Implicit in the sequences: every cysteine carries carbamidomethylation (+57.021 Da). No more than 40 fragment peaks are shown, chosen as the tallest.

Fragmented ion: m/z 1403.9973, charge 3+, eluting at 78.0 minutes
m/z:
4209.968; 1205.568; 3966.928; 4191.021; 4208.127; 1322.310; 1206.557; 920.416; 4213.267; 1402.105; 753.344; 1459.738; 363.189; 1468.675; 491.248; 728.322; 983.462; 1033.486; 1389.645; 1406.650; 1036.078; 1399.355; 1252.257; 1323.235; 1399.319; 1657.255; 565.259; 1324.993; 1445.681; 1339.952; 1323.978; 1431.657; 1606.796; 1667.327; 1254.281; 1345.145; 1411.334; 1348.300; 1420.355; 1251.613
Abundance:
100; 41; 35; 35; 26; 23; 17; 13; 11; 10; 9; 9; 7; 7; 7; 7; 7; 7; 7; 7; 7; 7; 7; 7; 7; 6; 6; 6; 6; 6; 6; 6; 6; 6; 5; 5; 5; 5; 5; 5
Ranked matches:
1) NSIYSYQFTGLNNQGLPTFNLQEGAENNITGADFQDTK | 0.60
Marked peaks:
363.189	y3
491.248	y4
565.259	b5
728.322	b6
753.344	y6
1205.568	y22 2+
4209.968	prec

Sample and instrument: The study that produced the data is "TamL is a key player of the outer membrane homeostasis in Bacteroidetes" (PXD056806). Source organism: Flavobacterium johnsoniae. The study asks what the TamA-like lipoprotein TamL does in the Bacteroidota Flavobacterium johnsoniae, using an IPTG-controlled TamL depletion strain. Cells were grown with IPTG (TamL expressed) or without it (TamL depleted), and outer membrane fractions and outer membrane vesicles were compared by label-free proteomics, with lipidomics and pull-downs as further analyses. Sample conditions: medium: CYE medium. Protease for the digest: trypsin. The spectra were recorded on timsTOF Pro.